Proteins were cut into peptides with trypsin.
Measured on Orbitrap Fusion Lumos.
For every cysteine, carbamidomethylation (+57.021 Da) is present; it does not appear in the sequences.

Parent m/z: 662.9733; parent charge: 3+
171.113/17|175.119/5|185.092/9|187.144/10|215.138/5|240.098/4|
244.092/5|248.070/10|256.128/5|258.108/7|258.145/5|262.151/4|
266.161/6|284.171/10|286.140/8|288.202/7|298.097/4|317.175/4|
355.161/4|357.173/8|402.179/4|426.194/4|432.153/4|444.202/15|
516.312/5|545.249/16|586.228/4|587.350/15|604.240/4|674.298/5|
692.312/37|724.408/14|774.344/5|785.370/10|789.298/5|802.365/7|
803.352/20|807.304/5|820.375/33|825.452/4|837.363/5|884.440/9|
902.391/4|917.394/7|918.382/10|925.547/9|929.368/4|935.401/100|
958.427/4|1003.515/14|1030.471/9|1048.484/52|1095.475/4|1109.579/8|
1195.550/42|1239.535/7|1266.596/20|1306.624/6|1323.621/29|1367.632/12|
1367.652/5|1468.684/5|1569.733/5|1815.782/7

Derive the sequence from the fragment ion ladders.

For the precursor at m/z 662.9733 in charge state 3+, the neutral mass is 1985.898 Da.

y series (read from the C-terminus; start 19.018, water plus a proton):
y2 284.171: +265.153 = a gap that could be H + K
y3 444.202: +160.031 = C(+57.02)
y4 545.249: +101.047 = T
y5 692.312: +147.063 = F
y6 820.375: +128.063 = Q
y7 935.401: +115.026 = a mass that would fit D
y8 1048.484: +113.083 = L/I
y9 1195.550: +147.066 = F
y10 1266.596: +71.046 = A
y11 1367.632: +101.036 = T
y12 1468.684: +101.052 = T
y13 1569.733: +101.049 = T
MH+ - last y ion: 417.17 = a gap of unknown composition

The b-ion series, read from the N-terminus, with a start of 1.007 (one proton):
b2 171.113: +170.106 = a gap that could be A + V, or G + L/I
b3 258.145: +87.032 = S

b 258.145 plus y 1569.733 differs from the neutral mass plus two protons by 160.03 = C(+57.02)

Together the steps give <170.106>SCTTTAFL<115.026>QFTC<265.153>, with each open stretch written as its mass. Each L may be isoleucine.

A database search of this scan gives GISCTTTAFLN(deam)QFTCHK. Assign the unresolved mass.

The gap of 170.106 is GI, calculated 170.106.
The gap of 115.026 is N(deam), calculated 115.027.
The gap of 265.153 is HK, calculated 265.154.
Its calculated mass is 1985.898 Da, and the precursor gives 1985.898.

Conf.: 99%
Ions assigned: 171.11 [b2], 244.09 [N(deam)Q internal], 248.07 [SC internal], 258.15 [b3], 266.16 [y2-H2O], 284.17 [y2], 298.10 [CH internal], 357.17 [LN(deam)Q internal], 402.18 [y6-NH3++], 426.19 [y3-H2O], 444.20 [y3], 545.25 [y4], 692.31 [y5], 774.34 [b8-H2O], 785.37 [y13++], 802.37 [y6-H2O], 803.35 [y6-NH3], 820.38 [y6], 917.39 [y7-H2O], 918.38 [y7-NH3], 935.40 [y7], 1030.47 [y8-H2O], 1048.48 [y8], 1195.55 [y9], 1266.60 [y10], 1367.63 [y11], 1468.68 [y12], 1569.73 [y13]